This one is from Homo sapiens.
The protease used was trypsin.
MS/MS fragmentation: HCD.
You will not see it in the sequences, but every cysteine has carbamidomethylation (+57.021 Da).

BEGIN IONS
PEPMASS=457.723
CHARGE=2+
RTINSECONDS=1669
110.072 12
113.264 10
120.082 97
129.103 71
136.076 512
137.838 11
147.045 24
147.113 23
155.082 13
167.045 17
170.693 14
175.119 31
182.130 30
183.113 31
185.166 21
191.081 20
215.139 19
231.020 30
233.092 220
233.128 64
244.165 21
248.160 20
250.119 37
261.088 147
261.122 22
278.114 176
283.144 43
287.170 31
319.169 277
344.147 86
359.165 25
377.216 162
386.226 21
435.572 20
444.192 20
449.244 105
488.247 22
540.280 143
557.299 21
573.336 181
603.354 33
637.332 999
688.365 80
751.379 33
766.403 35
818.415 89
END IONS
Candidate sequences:
- YNPYTTR, probability 0.98
Elemental formula: C41H59N11O13; Theoretical neutral mass: 913.4294 Da; Cleavages seen: 5 of 6; Source protein: Nuclear RNA export factor 1 (NXF1, Q9UBU9); Neutral mass: 913.431 Da
Matched peaks: {"imm. Y": 136.08, "y1+": 175.12, "int PY-CO": 233.13, "a2+": 250.12, "b2-NH3+": 261.09, "int PY": 261.12, "b2+": 278.11, "y5++": 319.17, "y3+": 377.22, "y4+": 540.28, "y5+": 637.33, "y6+": 751.38}